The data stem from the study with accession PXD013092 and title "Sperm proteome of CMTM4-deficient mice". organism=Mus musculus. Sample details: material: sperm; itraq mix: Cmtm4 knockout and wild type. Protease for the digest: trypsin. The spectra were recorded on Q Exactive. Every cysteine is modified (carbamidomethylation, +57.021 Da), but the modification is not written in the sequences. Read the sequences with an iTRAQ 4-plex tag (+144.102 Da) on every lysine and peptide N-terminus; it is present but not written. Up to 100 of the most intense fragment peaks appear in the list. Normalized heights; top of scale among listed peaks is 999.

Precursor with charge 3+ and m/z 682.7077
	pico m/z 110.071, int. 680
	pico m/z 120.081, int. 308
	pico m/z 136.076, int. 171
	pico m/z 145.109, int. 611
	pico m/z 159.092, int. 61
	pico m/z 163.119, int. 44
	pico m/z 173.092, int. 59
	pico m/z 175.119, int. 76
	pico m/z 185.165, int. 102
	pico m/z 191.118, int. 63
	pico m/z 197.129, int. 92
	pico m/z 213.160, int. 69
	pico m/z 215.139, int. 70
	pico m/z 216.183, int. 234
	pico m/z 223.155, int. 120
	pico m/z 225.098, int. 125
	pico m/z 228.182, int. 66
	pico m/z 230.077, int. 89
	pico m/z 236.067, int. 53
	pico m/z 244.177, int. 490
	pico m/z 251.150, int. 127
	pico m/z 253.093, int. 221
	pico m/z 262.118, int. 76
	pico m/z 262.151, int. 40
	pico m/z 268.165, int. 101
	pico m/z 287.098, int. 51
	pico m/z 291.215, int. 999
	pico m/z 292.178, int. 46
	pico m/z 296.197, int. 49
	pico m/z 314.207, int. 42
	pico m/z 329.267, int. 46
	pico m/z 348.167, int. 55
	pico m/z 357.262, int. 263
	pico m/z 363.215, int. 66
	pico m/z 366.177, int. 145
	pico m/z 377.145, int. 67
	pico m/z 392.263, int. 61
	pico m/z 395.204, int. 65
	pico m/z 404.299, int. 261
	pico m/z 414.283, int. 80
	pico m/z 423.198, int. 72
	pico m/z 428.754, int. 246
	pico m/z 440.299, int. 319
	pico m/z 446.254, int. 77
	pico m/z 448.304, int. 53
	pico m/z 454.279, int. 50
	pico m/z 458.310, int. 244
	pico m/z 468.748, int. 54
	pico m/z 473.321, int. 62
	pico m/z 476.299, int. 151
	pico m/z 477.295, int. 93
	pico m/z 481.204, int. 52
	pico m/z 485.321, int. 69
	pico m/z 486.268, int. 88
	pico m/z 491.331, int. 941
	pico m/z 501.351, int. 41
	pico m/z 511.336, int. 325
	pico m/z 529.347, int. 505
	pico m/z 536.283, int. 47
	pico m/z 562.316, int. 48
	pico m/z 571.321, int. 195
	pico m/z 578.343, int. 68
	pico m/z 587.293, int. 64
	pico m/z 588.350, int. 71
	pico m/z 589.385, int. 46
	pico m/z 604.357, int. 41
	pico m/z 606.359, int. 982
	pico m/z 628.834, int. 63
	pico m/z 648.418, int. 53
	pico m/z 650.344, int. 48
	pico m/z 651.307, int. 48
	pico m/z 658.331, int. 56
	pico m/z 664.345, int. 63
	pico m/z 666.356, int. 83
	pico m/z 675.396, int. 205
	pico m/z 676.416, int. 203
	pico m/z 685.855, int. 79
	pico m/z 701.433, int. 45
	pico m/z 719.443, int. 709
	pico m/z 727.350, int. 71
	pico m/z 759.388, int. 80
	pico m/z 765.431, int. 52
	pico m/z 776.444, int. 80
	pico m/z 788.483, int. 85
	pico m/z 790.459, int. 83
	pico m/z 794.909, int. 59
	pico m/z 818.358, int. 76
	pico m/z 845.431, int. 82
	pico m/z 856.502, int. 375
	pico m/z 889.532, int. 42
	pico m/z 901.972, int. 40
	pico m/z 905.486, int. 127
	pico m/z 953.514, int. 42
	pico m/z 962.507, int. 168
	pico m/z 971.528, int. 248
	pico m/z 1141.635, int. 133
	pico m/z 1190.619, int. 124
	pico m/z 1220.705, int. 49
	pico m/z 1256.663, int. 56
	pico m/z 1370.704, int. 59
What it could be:
- VITAFNDGLN[+0.9840]HLDSLK [very strong, 99%]
Modified residues: deamidation on N10; Elemental formula: C86[13C]6H148N22[15N]2O28; Mass error: -1.2 ppm; Backbone bonds with an ion: 15 of 15; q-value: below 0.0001
Identified fragments:
291.215  y1
606.359  y4
491.331  y3
719.443  y5
110.071  H immonium
145.109  tag ion
529.347  b4
244.177  b1
856.502  y6
511.336  b4-H2O
440.299  b3-H2O
120.081  F immonium
357.262  b2
404.299  y2
971.528  y7
428.754  y6++
458.310  b3
216.183  a1
253.093  internal-N[+0.9840]H
676.416  b5
571.321  y9++
962.507  b8
366.177  internal-LN[+0.9840]H
1141.635  y9
251.150  internal-HL
905.486  b7
225.098  internal-N[+0.9840]H-CO
1190.619  b10
223.155  internal-HL-CO
197.129  internal-IT-H2O
230.077  internal-ND
486.268  y7++
790.459  b6
845.431  y14++
759.388  y12++
685.855  y11++
262.118  internal-FN
423.198  internal-GLN[+0.9840]H
588.350  y4-H2O
215.139  internal-IT
377.145  internal-FND
628.834  y10++
664.345  b11++
473.321  y3-H2O
1370.704  y11
173.092  internal-TA
794.909  y13++
1256.663  y10
648.418  a5
481.204  internal-N[+0.9840]HLD
287.098  internal-NDG
562.316  y9-H2O++
329.267  a2
701.433  y5-H2O
953.514  y7-H2O
501.351  a4
901.972  y15++